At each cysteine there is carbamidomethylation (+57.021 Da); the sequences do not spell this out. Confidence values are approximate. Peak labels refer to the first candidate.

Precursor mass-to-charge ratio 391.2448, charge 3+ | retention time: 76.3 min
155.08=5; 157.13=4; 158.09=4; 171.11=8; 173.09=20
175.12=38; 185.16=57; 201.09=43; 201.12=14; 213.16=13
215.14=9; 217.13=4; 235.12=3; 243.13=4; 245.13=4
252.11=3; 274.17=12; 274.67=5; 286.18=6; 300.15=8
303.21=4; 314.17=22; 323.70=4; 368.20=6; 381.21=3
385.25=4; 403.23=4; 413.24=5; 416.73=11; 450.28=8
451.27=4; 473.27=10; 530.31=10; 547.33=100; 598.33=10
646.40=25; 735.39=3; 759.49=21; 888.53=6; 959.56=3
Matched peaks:
158.09 y1-NH3
171.11 internal VA
173.09 internal AE-CO
175.12 y1
185.16 a2
201.09 internal AE
213.16 b2
217.13 y3-NH3++
245.13 internal PF
274.17 y4++
300.15 internal VAE
303.21 y2
314.17 internal AEI
323.70 y5++
385.25 a4
413.24 b4
450.28 y3
530.31 y4-NH3
547.33 y4
646.40 y5
759.49 y6
888.53 y7
959.56 y8
Proposed peptide: LVAEIVPFKR
Confidence: 0.99
Formula: C56H94N14O13; Monoisotopic mass: 1170.7125 Da; Intensity explained: 80%; Bonds covered: 8 of 9; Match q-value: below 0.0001; Protein match: RNA pyrophosphohydrolase (rppH, Q5LMH8); Position in protein: 137-146; Observed mass: 1170.713 Da; Stretches of unproven order: L1-V2

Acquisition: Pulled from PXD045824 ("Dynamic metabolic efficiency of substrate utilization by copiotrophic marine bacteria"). Organisms in this study: Alteromonas macleodii and Ruegeria pomeroyi DSS-3. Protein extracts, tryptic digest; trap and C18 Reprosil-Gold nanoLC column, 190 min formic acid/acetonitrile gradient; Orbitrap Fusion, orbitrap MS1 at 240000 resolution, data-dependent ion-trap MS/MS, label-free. Recorded for this sample: strain: DSS-3; material: cells; medium: glucose + acetate. Peptides were produced with trypsin as the protease. Analysis was carried out on Orbitrap Fusion.